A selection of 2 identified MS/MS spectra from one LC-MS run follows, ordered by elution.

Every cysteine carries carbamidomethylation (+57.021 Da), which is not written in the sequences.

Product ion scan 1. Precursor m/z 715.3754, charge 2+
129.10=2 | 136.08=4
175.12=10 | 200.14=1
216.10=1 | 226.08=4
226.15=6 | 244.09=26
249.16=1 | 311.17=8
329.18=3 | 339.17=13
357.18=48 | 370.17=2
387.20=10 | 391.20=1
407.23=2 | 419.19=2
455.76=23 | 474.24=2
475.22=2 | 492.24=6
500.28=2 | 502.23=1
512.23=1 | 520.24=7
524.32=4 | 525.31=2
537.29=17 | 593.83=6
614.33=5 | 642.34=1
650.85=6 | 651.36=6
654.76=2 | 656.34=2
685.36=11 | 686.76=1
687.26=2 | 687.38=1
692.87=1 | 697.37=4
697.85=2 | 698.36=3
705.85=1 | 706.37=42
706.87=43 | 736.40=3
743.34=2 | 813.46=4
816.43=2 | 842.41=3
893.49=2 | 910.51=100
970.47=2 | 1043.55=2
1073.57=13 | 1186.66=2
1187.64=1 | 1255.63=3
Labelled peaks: 175.12 (y(1) +R) | 387.20 (y(3) +PD) | 500.28 (y(4) +I) | 614.33 (y(5) +N) | 685.36 (y(6) +A) | 813.46 (y(7) +K) | 407.23 (y(7)^2+) | 910.51 (y(8) +P) | 455.76 (y(8)^2+) | 1073.57 (y(9) +Y) | 537.29 (y(9)^2+) | 1186.66 (y(10) +L) | 593.83 (y(10)^2+) | 650.85 (y(11)^2+ +N) | 244.09 (b(2) +EN) | 357.18 (b(3) +L) | 520.24 (b(4) +Y) | 816.43 (b(7) +PKA) | 1043.55 (b(9) +NI) | 1255.63 (b(11) +PD) | 370.17 (y(3)-NH3) | 893.49 (y(8)-NH3) | 642.34 (y(11)-NH3^2+) | 226.08 (b(2)-H2O) | 339.17 (b(3)-H2O) | 502.23 (b(4)-H2O) | 216.10 (a(2)) | 329.18 (a(3)) | 492.24 (a(4)) | 706.37 (prec-H2O^2+) | 200.14 (int(KA)) | 226.15 (int(PK)) | 391.20 (int(NLY)) | 524.32 (int(PKANI)) | 136.08 (imm(Y)) | 651.36 (y(11)^2+ M+1) | 706.87 (prec-H2O^2+ M+1)
Leading candidate: ENLYPKANIPDR, probability 99%
Mass error: +0.1 ppm
Matched intensity: 90%
Order not fixed by the main ion series: P10-D11

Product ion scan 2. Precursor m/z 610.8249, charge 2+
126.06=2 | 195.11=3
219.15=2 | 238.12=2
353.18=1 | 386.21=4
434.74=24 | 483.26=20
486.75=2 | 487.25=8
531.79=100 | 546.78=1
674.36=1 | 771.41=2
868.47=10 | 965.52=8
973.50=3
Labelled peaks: 674.36 (y(6)) | 771.41 (y(7) +P) | 386.21 (y(7)^2+) | 868.47 (y(8) +P) | 434.74 (y(8)^2+) | 965.52 (y(9) +P) | 483.26 (y(9)^2+) | 531.79 (y(10)^2+ +P) | 353.18 (b(4)) | 238.12 (b(3)-H2O) | 195.11 (int(PP))
Leading candidate: ASPPPPPAFPSR, probability 90%
Mass error: +0.2 ppm
Matched intensity: 91%
Order not fixed by the main ion series: A1-S2, P7-R12

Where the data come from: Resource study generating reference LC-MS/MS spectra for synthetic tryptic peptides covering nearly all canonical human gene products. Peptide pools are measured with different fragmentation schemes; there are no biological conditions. Sample conditions: run type: standard. Fragment ions were generated by HCD. Sample: chemically synthesised peptides.